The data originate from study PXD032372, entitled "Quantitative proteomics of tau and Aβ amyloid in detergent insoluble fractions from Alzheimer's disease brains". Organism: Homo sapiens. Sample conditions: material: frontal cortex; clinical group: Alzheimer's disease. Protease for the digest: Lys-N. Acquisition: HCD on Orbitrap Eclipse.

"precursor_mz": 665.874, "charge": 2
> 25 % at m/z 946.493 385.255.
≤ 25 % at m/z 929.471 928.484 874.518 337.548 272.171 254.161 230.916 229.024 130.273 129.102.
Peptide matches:
  KSTGLRTSDPRL (prob. 0.60)
Neutral mass: 1329.733 Da
Fragment assignments: 254.161 -> internal PR; 385.255 -> y3; 928.484 -> b9-H2O; 929.471 -> b9-NH3; 946.493 -> b9